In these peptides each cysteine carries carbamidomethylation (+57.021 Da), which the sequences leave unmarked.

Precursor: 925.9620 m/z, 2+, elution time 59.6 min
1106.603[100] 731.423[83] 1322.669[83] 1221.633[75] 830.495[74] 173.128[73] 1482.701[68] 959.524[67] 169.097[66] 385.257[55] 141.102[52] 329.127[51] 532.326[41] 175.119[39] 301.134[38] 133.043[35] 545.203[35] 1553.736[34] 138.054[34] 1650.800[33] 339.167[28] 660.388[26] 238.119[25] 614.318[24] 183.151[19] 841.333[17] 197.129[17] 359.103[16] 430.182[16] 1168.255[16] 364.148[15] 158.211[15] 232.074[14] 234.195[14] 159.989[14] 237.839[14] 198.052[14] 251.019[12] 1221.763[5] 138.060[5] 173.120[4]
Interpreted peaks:
ion	m/z
imm. C(cam)	133.04
int. PA-CO	141.10
int. PA	169.10
a2	173.13
y1	175.12
int. AC	232.07
int. PAC	329.13
y3	385.26
y4	532.33
int. PACTD	545.20
y5	660.39
y6	731.42
y7	830.50
y8	959.52
y9	1106.60
y10	1221.63
y11	1322.67
y12	1482.70
y13	1553.74
y14	1650.80
ID: SIPACTDFEVAQFPLR, 99%
Calculated monoisotopic mass: 1849.9033 Da; Precursor error: +3.3 ppm; Matched intensity: 76%; Source protein: SPARC-like protein 1 (Sparcl1, P24054); Location: 481-496; Residues the ladder does not order: S1-I2, P14-L15

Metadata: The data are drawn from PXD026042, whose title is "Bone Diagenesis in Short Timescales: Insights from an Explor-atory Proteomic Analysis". Species sampled: Rattus rattus. The sample: material: limb bone; extract: acid-insoluble guanidine hydrochloride extract. Proteolytic enzyme: trypsin. Spectra from Q Exactive HF.